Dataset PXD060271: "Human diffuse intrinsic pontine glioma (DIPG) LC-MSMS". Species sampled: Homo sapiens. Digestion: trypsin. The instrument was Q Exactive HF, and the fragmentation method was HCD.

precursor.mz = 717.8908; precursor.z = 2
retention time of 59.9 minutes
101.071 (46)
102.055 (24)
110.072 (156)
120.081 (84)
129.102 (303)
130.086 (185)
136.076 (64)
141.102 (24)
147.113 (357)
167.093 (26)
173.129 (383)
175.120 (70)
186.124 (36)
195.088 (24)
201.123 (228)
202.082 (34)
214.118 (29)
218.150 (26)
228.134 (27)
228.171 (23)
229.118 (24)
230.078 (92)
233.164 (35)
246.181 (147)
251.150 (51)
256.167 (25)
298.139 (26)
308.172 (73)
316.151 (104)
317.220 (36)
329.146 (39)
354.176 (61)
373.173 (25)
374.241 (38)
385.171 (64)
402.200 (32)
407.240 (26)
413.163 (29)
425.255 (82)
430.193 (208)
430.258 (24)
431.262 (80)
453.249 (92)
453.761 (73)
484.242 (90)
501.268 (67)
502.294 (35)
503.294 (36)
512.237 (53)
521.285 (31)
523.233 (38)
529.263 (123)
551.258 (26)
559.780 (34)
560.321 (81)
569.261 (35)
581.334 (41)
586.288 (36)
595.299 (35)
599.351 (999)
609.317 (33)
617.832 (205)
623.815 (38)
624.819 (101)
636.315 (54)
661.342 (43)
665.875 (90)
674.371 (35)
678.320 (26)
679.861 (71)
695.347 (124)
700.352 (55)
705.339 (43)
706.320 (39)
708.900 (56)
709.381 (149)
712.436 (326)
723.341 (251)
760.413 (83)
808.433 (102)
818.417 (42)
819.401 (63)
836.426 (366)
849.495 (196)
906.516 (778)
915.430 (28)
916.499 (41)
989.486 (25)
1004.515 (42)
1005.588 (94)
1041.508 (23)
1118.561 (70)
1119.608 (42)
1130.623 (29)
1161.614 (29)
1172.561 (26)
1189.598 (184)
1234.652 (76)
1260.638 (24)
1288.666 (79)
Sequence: SLDNVGHLPAGGAVK
Confidence in the match: high, 99%
Modified residues: none
Molecular formula: C62H103N19O20
Theoretical neutral mass: 1433.7627 Da
Bonds covered: 14 of 14
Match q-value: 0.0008
Protein: Microtubule-associated protein 4 (MAP4, P27816)
Stretches of unproven order: none
Explained peaks:
m/z 110.072: imm(H)
m/z 129.102: y1-H2O
m/z 130.086: y1-NH3
m/z 147.113: y1
m/z 167.093: internal-GH-CO
m/z 173.129: a2
m/z 186.124: internal-NV-CO
m/z 195.088: internal-GH
m/z 201.123: b2
m/z 202.082: internal-DN-CO
m/z 214.118: internal-NV
m/z 228.134: internal-GAV
m/z 228.171: y2-H2O
m/z 229.118: internal-LD
m/z 230.078: internal-DN
m/z 246.181: y2
m/z 251.150: internal-HL
m/z 298.139: b3-H2O
m/z 308.172: internal-GHL
m/z 316.151: b3
m/z 317.220: y3
m/z 329.146: internal-DNV
m/z 354.176: internal-PAGGA
m/z 374.241: y4
m/z 402.200: a4
m/z 407.240: internal-VGHL
m/z 413.163: b4-NH3
m/z 425.255: y9^2
m/z 430.193: b4
m/z 431.262: y5
m/z 453.249: internal-PAGGAV
m/z 453.761: y10^2
m/z 501.268: a5
m/z 502.294: y6
m/z 503.294: y11^2
m/z 512.237: b5-NH3
m/z 529.263: b5
m/z 559.780: b12^2
m/z 560.321: y12^2
m/z 569.261: b6-NH3
m/z 586.288: b6
m/z 595.299: b13^2
m/z 599.351: y7
m/z 609.317: y13-NH3^2
m/z 617.832: y13^2
m/z 674.371: y14^2
m/z 695.347: a7
m/z 705.339: b7-H2O
m/z 706.320: b7-NH3
m/z 709.381: p-NH3^2
m/z 712.436: y8
m/z 723.341: b7
m/z 808.433: a8
m/z 818.417: b8-H2O
m/z 819.401: b8-NH3
m/z 836.426: b8
m/z 849.495: y9
m/z 906.516: y10
m/z 1004.515: b10
m/z 1005.588: y11
m/z 1118.561: b12
m/z 1172.561: b13-NH3
m/z 1189.598: b13
m/z 1234.652: y13
m/z 1288.666: b14